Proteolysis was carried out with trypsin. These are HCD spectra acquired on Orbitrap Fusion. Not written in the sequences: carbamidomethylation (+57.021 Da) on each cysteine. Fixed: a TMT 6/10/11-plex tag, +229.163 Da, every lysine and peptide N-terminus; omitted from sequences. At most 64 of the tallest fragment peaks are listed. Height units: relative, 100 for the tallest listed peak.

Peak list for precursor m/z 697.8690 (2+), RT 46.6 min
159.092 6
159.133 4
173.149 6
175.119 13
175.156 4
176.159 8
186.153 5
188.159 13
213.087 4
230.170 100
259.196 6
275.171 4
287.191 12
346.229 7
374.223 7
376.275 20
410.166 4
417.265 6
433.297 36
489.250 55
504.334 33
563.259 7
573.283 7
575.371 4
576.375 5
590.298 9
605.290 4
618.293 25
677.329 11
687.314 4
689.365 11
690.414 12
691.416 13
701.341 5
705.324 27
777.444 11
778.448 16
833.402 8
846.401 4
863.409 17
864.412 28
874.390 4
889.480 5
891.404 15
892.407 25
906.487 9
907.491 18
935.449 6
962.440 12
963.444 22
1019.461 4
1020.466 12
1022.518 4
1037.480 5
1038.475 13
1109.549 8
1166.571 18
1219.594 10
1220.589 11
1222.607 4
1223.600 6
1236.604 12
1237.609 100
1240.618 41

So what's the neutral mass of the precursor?
Take the m/z, subtract 1.00728, multiply what remains by 2, and you get 1393.723 Da.

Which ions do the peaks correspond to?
{"y(1)": 376.28, "y(2)": 433.30, "y(3)": 504.33, "y(4)": 690.41, "y(5)": 777.44, "y(6)": 906.49, "b(1)": 287.19, "b(2)": 374.22, "b(3)": 489.25, "b(4)": 618.29, "b(5)": 705.32, "b(6)": 891.40, "b(7)": 962.44, "b(8)": 1019.46, "b(5)-H2O": 687.31, "a(1)": 259.20, "a(2)": 346.23, "a(4)": 590.30, "a(5)": 677.33, "a(6)": 863.41, "imm. W": 159.09, "whole tag": 230.17}

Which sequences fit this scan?
* GSDESWAGK: 99%